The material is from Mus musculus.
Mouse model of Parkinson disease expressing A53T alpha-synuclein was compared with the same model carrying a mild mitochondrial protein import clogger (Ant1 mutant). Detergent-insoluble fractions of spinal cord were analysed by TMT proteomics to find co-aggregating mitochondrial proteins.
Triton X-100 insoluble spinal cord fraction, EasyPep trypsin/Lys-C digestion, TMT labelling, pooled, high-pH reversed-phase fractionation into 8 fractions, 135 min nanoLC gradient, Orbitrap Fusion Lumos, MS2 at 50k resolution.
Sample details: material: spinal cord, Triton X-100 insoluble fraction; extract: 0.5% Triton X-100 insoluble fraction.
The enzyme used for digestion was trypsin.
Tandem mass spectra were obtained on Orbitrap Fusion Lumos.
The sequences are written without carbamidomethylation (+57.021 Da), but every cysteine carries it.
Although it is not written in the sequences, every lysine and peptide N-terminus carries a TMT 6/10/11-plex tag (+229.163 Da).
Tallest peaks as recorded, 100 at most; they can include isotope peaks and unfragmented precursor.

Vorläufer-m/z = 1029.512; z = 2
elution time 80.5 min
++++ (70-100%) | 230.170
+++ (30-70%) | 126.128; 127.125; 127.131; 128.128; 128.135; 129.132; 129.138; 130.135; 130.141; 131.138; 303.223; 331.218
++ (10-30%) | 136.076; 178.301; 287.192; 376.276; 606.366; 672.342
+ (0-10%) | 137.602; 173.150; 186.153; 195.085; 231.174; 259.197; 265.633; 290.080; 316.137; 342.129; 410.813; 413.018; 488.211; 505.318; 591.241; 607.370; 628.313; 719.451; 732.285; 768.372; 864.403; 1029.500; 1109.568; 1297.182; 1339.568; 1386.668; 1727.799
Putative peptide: TPEDGGYTCEITEK
Estimated probability: 0.99
Other possibilities: -
Molecular formula: C82[13C]8H142N18[15N]2O32S
Monoisotopic mass: 2057.0029 Da
Matched intensity: 87%
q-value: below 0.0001
Protein match: Microtubule-associated protein 1B (Map1b, P14873)
Position in protein: 1928-1941
Observed mass: 2057.009 Da
Order not shown by the fragments: P2-D4, G5-Y7, T8-E10
Fragment assignments: reporter ion at 126.128, reporter ion at 127.125, reporter ion at 127.131, reporter ion at 128.128, reporter ion at 128.135, reporter ion at 129.132, reporter ion at 129.138, reporter ion at 130.135, reporter ion at 130.141, reporter ion at 131.138, Imm-Y at 136.076, whole tag at 230.170, whole tag M+1 at 231.174, int. CE at 290.080, a1+ at 303.223, b1+ at 331.218, int. PED at 342.129, y1+ at 376.276, y2+ at 505.318, y3+ at 606.366, y3+ M+1 at 607.370, y8-NH3++ at 628.313, b4+ at 672.342, y4+ at 719.451, b6-H2O+ at 768.372, y13++ at 864.403, y7+ at 1109.568, b10+ at 1339.568, y10+ at 1386.668, y13+ at 1727.799